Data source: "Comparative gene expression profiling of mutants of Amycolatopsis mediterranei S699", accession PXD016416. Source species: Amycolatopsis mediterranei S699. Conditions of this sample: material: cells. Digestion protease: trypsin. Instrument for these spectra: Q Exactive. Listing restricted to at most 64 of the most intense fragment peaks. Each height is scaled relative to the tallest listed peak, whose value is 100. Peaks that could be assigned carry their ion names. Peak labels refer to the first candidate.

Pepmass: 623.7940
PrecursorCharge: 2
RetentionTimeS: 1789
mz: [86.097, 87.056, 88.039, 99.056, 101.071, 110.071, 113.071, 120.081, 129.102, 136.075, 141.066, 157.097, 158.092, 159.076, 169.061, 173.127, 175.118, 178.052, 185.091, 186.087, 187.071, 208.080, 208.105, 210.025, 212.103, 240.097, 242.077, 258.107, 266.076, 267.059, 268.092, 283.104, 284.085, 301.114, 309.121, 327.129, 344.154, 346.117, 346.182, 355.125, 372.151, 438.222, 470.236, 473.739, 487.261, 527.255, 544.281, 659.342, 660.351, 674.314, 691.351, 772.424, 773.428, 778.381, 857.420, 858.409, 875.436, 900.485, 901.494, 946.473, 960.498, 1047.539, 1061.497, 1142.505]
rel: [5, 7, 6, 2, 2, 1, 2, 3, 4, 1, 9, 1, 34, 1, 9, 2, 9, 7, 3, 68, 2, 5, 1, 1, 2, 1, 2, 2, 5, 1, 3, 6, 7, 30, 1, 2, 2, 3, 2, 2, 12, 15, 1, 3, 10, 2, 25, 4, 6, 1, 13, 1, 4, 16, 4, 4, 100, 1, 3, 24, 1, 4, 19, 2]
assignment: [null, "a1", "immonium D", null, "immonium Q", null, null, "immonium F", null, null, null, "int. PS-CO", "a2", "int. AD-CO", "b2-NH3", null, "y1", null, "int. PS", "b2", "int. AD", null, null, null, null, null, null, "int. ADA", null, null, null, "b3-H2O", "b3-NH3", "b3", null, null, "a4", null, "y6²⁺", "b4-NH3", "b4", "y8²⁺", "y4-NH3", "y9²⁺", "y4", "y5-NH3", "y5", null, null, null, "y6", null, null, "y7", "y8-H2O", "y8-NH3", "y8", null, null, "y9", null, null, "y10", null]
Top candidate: NADAPSFGPSQR
Certainty: 0.99
Chemical formula: C52H79N17O19
Mass error: -0.3 ppm
Intensity explained: 83%